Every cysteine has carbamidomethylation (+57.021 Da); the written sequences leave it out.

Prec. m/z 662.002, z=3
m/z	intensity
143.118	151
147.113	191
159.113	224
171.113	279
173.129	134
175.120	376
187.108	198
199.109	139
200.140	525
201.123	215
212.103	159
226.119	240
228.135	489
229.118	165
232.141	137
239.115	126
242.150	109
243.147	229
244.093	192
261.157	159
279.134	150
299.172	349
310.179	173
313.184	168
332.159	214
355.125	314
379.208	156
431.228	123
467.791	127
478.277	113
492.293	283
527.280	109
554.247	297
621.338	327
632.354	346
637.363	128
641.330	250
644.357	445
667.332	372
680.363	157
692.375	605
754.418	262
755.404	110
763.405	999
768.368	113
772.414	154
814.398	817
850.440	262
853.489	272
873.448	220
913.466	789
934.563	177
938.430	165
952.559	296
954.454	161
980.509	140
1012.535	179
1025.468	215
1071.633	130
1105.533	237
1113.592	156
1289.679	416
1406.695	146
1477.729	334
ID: NLAVESEGATVVFLDEYK (prob. 0.99)
Theoretical neutral mass: 1982.9837 Da | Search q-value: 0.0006 | Organism: Enterobacter cloacae | Order not shown by the fragments: N1-L2, V4-E5, S6-A9, D15-E16
Matched peaks: 147.113 (y1) | 200.140 (a2) | 228.135 (b2) | 299.172 (b3) | 310.179 (y2) | 527.280 (b5) | 554.247 (y4) | 667.332 (y5) | 814.398 (y6) | 913.466 (y7) | 954.454 (b10-H2O) | 1012.535 (y8) | 1113.592 (y9)

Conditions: Source species: Enterobacter cloacae. The sample: strain: ATCC 23355; material: cell lysate; extract: streptavidin enrichment of click-labelled proteins. The protease here was trypsin. The mass spectrometer used for acquisition was Q Exactive Plus. Multiply charged fragments may be listed at their singly charged m/z, since the data were charge-deconvoluted.